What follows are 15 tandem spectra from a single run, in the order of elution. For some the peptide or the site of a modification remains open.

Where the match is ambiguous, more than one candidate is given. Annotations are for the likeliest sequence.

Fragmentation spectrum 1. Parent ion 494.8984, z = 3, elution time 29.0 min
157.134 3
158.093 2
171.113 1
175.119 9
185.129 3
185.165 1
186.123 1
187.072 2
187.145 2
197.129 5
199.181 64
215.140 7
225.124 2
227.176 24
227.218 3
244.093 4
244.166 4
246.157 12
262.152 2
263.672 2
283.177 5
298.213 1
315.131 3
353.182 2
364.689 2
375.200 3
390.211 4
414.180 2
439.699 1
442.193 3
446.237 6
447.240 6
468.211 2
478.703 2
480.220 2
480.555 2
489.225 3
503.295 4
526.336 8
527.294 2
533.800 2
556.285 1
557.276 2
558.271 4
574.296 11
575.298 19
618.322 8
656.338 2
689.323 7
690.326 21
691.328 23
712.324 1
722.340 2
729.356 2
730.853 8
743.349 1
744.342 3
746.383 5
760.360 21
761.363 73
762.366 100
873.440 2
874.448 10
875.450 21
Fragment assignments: nothing assigned
Putative peptide: no confident match

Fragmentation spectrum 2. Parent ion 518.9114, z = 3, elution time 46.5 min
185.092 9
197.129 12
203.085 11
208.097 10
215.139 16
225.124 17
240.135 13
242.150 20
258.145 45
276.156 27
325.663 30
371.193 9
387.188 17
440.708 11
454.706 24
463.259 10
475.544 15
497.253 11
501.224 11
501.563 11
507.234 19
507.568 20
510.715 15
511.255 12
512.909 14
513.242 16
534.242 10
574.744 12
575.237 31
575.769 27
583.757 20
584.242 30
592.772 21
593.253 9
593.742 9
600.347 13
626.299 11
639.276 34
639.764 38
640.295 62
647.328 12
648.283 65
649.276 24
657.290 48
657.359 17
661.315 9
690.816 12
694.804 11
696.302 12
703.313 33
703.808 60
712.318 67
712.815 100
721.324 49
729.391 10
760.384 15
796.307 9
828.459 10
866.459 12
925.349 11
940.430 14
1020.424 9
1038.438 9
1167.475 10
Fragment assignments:
276.156: y2
534.242: y4
647.328: y5
592.772: y9^2
657.290: y10^2
721.324: y11^2
242.150: b2
371.193: b3
454.706: b7^2
575.769: b9^2
640.295: b10^2
258.145: y2-H2O
387.188: y3-H2O
925.349: y7-H2O
648.283: y10-H2O^2
712.318: y11-H2O^2
712.815: y11-NH3^2
225.124: b2-NH3
696.302: b11-NH3^2
512.909: prec-H2O^3
513.242: prec-NH3^3
Putative peptide: LQELKEELEEEK with a calcium ion in place of two protons (+37.947 Da) (unlocalised)
Confidence in the match: 0.90
Protein's organism: Danio rerio

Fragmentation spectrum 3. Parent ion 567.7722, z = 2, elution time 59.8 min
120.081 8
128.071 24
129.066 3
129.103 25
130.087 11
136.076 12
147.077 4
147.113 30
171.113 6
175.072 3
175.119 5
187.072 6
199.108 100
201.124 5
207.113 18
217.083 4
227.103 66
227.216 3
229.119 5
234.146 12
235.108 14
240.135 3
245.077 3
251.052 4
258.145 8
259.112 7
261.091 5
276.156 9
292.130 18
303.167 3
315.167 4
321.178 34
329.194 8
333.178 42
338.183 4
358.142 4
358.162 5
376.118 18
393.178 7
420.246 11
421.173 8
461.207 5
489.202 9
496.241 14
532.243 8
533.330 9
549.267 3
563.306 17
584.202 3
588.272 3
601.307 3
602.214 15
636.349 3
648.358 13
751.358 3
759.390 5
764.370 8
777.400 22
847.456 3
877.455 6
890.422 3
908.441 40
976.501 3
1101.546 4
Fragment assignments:
147.113: y1
234.146: y2
321.178: y3
420.246: y4
533.330: y5
648.358: y6
777.400: y7
908.441: y8
227.103: b2
358.142: b3
602.214: b5
129.103: y1-H2O
130.087: y1-NH3
303.167: y3-H2O
759.390: y7-H2O
584.202: b5-H2O
199.108: a2
147.077: int. SS-CO
175.072: int. SS
201.124: int. DL-CO
217.083: int. ED-CO
229.119: int. DL
245.077: int. ED
261.091: int. EM
358.162: int. EDL
376.118: int. MED
489.202: int. MEDL
Putative peptide: (+26)-AEMEDLVSSK
Confidence in the match: 0.80

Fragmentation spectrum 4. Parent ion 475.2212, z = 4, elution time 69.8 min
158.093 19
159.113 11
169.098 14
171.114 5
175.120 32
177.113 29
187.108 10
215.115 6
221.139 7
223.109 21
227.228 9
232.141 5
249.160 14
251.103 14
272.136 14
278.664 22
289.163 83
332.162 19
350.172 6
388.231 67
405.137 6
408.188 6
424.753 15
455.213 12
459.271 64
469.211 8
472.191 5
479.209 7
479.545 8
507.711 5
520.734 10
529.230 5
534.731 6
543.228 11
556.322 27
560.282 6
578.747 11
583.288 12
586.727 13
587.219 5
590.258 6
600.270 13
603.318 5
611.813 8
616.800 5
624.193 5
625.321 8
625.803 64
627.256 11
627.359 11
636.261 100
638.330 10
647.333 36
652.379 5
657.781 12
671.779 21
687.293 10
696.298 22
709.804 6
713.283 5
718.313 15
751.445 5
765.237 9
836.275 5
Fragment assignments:
175.120: y1
232.141: y2
289.163: y3
388.231: y4
459.271: y5
556.322: y6
278.664: y6^2
627.359: y7
718.313: y15^2
187.108: b2
350.172: b3
713.283: b6
158.093: y1-NH3
215.115: y2-NH3
272.136: y3-NH3
709.804: y15-NH3^2
169.098: b2-H2O
332.162: b3-H2O
159.113: a2
171.114: int. AV
223.109: int. SY-CO
251.103: int. SY
Putative peptide: VSYIPDETAAADAPAVGGR with a calcium ion in place of two protons (+37.947 Da) (unlocalised)
Confidence in the match: 0.90
Protein's organism: Danio rerio

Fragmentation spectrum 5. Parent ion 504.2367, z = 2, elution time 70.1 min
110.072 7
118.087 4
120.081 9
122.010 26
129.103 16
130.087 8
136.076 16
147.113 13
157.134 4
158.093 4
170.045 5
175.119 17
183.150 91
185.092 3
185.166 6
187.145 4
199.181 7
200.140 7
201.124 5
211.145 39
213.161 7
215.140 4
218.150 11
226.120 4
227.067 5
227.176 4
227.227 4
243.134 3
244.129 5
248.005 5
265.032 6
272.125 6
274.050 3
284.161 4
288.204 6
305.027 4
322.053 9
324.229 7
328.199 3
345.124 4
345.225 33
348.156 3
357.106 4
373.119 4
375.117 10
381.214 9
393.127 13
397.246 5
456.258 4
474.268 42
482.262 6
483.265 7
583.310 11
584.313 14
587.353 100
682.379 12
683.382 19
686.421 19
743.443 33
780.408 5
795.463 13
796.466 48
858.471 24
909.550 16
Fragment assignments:
175.119: y1
288.204: y2
345.225: y3
474.268: y4
587.353: y5
686.421: y6
743.443: y7
858.471: y8
265.032: b2
322.053: b3
158.093: y1-NH3
328.199: y3-NH3
456.258: y4-H2O
248.005: b2-NH3
305.027: b3-NH3
122.010: a1
272.125: int. N[+0.9840]GV
Putative peptide: C[+45.9877]N[+0.9840]GVLEGIR
Confidence in the match: 0.90

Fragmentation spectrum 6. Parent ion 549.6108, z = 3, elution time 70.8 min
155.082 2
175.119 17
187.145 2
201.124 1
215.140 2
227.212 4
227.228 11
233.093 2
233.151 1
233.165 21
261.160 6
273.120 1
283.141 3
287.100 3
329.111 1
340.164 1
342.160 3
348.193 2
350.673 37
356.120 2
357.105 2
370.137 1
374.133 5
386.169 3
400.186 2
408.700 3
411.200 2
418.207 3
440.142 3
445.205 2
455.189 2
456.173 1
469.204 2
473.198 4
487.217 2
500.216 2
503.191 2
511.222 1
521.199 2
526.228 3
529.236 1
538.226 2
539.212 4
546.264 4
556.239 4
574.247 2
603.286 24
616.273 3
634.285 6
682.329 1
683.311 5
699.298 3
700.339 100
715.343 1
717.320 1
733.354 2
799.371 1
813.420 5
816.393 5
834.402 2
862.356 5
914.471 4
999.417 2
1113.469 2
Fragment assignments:
175.119: y1
418.207: y3
546.264: y4
603.286: y5
700.339: y6
350.673: y6^2
813.420: y7
914.471: y8
261.160: b2
348.193: b3
634.285: b6
733.354: b7
834.402: b8
273.120: y2-NH3
529.236: y4-NH3
682.329: y6-H2O
683.311: y6-NH3
342.160: y6-NH3^2
445.205: b4-H2O
616.273: b6-H2O
715.343: b7-H2O
816.393: b8-H2O
233.165: a2
155.082: int. PG
187.145: int. TI-CO
201.124: int. LS
215.140: int. TI
283.141: int. PGQ
287.100: int. N(deam)GN
374.133: int. SN(deam)GN
386.169: int. N(deam)GNV
411.200: int. PGQQ
526.228: int. PGQQD
Putative peptide: FLSN(deam)GNVTIPGQQDR
Confidence in the match: 0.75
Competing matches: FLSNGN(deam)VTIPGQQDR [0.20]
The doubt is over which residue is modified.

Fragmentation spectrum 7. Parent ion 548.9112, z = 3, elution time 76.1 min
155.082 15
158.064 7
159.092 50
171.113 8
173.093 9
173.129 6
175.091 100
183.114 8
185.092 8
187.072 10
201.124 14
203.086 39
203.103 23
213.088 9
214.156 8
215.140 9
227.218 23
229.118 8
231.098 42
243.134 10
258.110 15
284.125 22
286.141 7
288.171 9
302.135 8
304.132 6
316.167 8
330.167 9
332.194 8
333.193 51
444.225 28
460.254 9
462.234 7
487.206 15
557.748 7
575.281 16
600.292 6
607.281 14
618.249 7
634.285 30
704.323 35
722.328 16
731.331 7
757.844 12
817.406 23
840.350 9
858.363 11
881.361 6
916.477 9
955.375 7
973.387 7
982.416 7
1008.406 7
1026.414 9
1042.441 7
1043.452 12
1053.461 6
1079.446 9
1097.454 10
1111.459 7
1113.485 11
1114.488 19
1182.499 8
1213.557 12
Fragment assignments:
333.193: y2
462.234: y3
634.285: y5
1042.441: y9
1113.485: y10
203.086: b2
304.132: b3
316.167: y2-NH3
444.225: y3-H2O
175.091: a2
284.125: int. ATE-H2O
286.141: int. LGD
302.135: int. ATE
330.167: int. TEV
159.092: imm(W)
Putative peptide: MATEVAADSLGDEWK with a sodium ion in place of a proton (+21.982 Da) (unlocalised)
Confidence in the match: 0.90
Protein's organism: Danio rerio

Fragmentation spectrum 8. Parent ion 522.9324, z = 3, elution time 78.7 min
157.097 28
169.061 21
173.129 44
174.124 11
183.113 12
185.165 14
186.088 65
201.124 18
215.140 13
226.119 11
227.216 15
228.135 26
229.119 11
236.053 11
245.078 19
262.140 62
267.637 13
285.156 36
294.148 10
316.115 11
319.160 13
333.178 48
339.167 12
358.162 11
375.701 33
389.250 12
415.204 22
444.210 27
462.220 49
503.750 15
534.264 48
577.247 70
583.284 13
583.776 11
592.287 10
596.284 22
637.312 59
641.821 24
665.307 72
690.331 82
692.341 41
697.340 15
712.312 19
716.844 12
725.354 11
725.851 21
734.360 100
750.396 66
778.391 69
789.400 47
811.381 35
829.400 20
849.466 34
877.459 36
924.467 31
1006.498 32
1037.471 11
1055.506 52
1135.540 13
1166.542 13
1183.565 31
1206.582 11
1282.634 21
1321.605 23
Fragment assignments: nothing assigned
Putative peptide: unknown

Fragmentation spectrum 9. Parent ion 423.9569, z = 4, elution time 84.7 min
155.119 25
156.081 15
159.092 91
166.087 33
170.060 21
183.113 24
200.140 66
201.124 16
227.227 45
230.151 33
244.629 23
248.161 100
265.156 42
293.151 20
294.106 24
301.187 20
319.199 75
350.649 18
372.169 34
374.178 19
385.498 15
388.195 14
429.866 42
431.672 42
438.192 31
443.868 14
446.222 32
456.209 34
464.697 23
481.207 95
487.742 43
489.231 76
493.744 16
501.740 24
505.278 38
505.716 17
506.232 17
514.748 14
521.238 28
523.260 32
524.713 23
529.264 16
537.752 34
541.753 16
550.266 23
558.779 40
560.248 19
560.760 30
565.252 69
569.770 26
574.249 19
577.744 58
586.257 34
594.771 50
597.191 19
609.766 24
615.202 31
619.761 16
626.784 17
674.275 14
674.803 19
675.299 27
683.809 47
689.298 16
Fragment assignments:
248.161: y2
319.199: y3
505.278: y4
464.697: y8^2
521.238: y9^2
569.770: y10^2
626.784: y11^2
683.809: y12^2
230.151: y2-H2O
301.187: y3-H2O
244.629: y4-NH3^2
560.760: y10-H2O^2
674.803: y12-H2O^2
675.299: y12-NH3^2
200.140: a2
159.092: imm(W)
Putative peptide: NLVNNPLAQADWATK + a calcium ion in place of two protons (+37.947 Da) (site open)
Confidence in the match: 0.90
Protein's organism: Danio rerio

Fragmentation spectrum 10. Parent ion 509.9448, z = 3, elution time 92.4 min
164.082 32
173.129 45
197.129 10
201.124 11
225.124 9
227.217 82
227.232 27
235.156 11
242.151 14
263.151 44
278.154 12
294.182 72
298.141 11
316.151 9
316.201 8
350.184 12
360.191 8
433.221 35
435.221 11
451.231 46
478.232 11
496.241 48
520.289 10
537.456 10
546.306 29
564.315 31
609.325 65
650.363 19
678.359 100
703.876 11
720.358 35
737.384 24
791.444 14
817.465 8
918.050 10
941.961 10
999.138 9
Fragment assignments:
294.182: y2
496.241: y4
609.325: y5
737.384: y6
164.082: b1
263.151: b2
350.184: b3
451.231: b4
564.315: b5
678.359: b6
791.444: b7
478.232: y4-H2O
720.358: y6-NH3
360.191: y6-H2O^2
433.221: b4-H2O
546.306: b5-H2O
235.156: a2
650.363: a6
173.129: int. LS-CO
201.124: int. LS
242.151: int. IQ
298.141: int. LSD-H2O
316.151: int. LSD
Putative peptide: (+26)-HVSTLNIQLSDFK
Confidence in the match: 0.90
Share of listed intensity explained: 76%; Cleavages seen: 10 of 12; Protein's organism: Danio rerio

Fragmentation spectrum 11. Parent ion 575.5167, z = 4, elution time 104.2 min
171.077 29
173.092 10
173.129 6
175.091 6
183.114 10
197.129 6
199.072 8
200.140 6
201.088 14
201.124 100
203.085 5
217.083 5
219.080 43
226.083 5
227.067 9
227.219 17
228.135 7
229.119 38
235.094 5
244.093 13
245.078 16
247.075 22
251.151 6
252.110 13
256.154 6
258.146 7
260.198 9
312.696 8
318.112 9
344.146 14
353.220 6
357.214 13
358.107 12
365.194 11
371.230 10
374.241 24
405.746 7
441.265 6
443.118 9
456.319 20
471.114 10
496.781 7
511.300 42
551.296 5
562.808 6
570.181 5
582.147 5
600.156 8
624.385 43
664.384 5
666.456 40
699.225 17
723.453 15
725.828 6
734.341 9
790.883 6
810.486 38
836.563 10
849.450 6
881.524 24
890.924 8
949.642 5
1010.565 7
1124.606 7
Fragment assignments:
260.198: y2
374.241: y3
511.300: y4
256.154: y4^2
624.385: y5
312.696: y5^2
723.453: y6
810.486: y7
405.746: y7^2
881.524: y8
441.265: y8^2
1010.565: y9
1124.606: y10
562.808: y10^2
229.119: b2
344.146: b3
699.225: b6
357.214: y3-NH3
496.781: y9-H2O^2
201.124: a2
173.092: int. EA-CO
175.091: int. MA-CO
200.140: int. LN-CO
201.088: int. EA
203.085: int. MA
217.083: int. ED-CO
219.080: int. DM-CO
226.083: int. NE-H2O
227.067: int. ED-H2O
228.135: int. LN
244.093: int. NE
245.078: int. ED
247.075: int. DM
251.151: int. LH
252.110: int. HN
258.146: int. ASV
318.112: int. DMA
365.194: int. LHN
371.230: int. ASVL
471.114: int. DMAE[+23.9581]
Putative peptide: VEDMAELTC(mmts)LNEASVLHNLK + an aluminium ion in place of three protons (+23.958 Da) (site open)
Confidence in the match: 0.40

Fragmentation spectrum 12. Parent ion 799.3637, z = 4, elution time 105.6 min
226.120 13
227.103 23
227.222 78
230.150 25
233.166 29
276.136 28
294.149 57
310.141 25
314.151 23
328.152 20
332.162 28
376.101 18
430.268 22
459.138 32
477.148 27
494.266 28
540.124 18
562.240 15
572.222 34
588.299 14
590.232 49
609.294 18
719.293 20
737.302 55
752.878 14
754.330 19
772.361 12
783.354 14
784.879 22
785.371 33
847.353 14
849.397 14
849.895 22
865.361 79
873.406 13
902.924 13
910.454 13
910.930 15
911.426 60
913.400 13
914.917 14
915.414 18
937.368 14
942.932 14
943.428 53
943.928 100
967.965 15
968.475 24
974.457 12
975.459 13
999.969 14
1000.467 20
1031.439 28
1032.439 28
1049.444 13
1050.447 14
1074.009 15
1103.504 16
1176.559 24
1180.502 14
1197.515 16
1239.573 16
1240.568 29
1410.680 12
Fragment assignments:
294.149: y2
494.266: y4
609.294: y5
772.361: y6
873.406: y7
974.457: y8
1103.504: y9
1240.568: y10
1410.680: y12
784.879: y14^2
849.397: y15^2
914.917: y16^2
943.428: y17^2
999.969: y18^2
376.101: b3
477.148: b4
590.232: b5
737.302: b6
865.361: b7
1049.444: b9
230.150: y2-CH4SO
430.268: y4-CH4SO
910.454: y8-CH4SO
1176.559: y10-CH4SO
911.426: y17-CH4SO^2
967.965: y18-CH4SO^2
459.138: b4-H2O
572.222: b5-H2O
719.293: b6-H2O
847.353: b7-H2O
1031.439: b9-H2O
1032.439: b9-NH3
562.240: a5
226.120: int. QP
227.103: int. PE
276.136: int. FQ
310.141: int. PET-H2O
314.151: int. PSF-H2O
328.152: int. PET
332.162: int. PSF
849.895: y15^2 iso1
915.414: y16^2 iso1
943.928: y17^2 iso1
968.475: y18-CH4SO^2 iso1
975.459: y8 iso1
1000.467: y18^2 iso1
1050.447: b9 iso1
Putative peptide: C[+45.9877]PETLFQPSFIGMESAGIHETTYN[+0.9840]SIM[+15.9949]K
Confidence in the match: 0.90

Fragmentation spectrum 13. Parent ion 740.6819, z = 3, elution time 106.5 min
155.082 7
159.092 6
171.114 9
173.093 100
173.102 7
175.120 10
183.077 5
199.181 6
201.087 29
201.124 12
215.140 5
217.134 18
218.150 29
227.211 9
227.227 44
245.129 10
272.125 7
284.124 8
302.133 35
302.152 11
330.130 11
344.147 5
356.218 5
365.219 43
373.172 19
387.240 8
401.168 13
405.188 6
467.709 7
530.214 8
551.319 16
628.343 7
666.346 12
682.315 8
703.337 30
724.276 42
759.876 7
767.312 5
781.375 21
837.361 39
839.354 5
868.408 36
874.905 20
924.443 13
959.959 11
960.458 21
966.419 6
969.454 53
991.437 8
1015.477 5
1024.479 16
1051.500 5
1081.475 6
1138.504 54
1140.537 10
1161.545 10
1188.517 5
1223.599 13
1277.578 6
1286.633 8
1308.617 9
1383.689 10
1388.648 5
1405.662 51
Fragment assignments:
218.150: y2
365.219: y3
551.319: y5
666.346: y6
781.375: y7
868.408: y8
969.454: y9
1286.633: y12
1383.689: y13
874.905: y16^2
924.443: y17^2
959.959: y18^2
1024.479: y19^2
173.093: b2
302.133: b3
373.172: b4
724.276: b7
837.361: b8
1081.475: b10
1138.504: b11
201.124: y2-NH3
1015.477: y19-H2O^2
155.082: b2-H2O
284.124: b3-H2O
171.114: int. AV
183.077: int. AE-H2O
201.087: int. AE
215.140: int. IT
217.134: int. PF-CO
245.129: int. PF
272.125: int. AEA
302.152: int. PFG
960.458: y18^2 iso1
Putative peptide: TAEAVDDIPFGITSDDSVFAK with a sodium ion in place of a proton (+21.982 Da) (unlocalised)
Confidence in the match: 0.90
Protein's organism: Danio rerio

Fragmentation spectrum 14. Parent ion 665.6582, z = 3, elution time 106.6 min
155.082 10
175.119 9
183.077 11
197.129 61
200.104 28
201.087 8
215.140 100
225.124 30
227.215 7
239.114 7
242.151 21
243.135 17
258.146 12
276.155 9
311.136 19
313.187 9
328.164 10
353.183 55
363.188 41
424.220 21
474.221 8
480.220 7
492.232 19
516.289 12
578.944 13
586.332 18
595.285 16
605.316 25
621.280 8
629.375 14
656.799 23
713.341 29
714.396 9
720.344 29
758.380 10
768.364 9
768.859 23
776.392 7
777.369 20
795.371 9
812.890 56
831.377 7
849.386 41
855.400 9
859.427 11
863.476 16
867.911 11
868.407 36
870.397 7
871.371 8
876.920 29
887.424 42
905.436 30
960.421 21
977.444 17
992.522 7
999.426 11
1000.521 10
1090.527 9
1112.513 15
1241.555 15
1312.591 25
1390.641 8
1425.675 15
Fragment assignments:
276.155: y2
363.188: y3
492.232: y4
605.316: y5
720.344: y6
871.371: y7
999.426: y8
1112.513: y9
1241.555: y10
621.280: y10^2
1312.591: y11
656.799: y11^2
1425.675: y12
713.341: y12^2
777.369: y13^2
812.890: y14^2
876.920: y15^2
243.135: b2
1390.641: b12
258.146: y2-H2O
474.221: y4-H2O
768.364: y13-H2O^2
768.859: y13-NH3^2
867.911: y15-H2O^2
868.407: y15-NH3^2
225.124: b2-H2O
353.183: b3-H2O
424.220: b4-H2O
215.140: a2
183.077: int. AE-H2O
200.104: int. QA
201.087: int. AE
242.151: int. LQ
313.187: int. LQA
328.164: int. QAQ
Putative peptide: ELQAQLAELQEDLESEK + a sodium ion in place of a proton (+21.982 Da) (site open)
Confidence in the match: 0.90
Protein's organism: Danio rerio

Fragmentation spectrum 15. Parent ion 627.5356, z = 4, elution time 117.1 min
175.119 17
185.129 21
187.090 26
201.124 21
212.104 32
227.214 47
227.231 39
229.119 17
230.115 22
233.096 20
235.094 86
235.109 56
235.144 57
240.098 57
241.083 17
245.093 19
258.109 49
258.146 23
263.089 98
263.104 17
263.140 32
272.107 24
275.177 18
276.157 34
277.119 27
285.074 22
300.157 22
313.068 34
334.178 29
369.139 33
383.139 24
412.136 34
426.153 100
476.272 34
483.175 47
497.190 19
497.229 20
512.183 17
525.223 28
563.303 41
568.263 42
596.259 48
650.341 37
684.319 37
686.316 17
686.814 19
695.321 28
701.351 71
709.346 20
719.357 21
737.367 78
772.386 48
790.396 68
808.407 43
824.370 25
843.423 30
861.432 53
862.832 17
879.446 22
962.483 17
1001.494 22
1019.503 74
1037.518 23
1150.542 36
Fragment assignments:
276.157: y2
476.272: y4
563.303: y5
650.341: y6
737.367: y7
808.407: y8
879.446: y9
962.483: y10
1019.503: y11
1150.542: y12
263.089: b2
426.153: b3
525.223: b4
596.259: b5
709.346: b6
824.370: b7
258.146: y2-H2O
719.357: y7-H2O
790.396: y8-H2O
861.432: y9-H2O
1001.494: y11-H2O
695.321: y14-H2O^2
235.094: a2
497.229: a4
568.263: a5
185.129: int. AL
201.124: int. SL
212.104: int. GT[-18.0106]A
229.119: int. LD
230.115: int. AAS
235.109: int. DF-CO
235.144: int. YV-CO
240.098: int. EQ-H2O
258.109: int. EQ
263.104: int. DF
263.140: int. YV
272.107: int. MGT[-18.0106]
277.119: int. FE
285.074: int. C[+45.9877]Y-CO
300.157: int. ALD
313.068: int. C[+45.9877]Y
334.178: int. YVA
412.136: int. C[+45.9877]YV
483.175: int. C[+45.9877]YVA
Putative peptide: LC[+45.9877]YVALDFEQEMGT[-18.0106]AASSSSLEK
Confidence in the match: 0.25
Competing matches: LC[+45.9877]YVALDFEQEMGTAAS[-18.0106]SSSLEK [0.10]
The doubt is over which residue is modified.

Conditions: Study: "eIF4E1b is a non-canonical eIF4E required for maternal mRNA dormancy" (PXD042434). Sample origin: Danio rerio. Proteins were proteolysed with trypsin. Frag. method: HCD.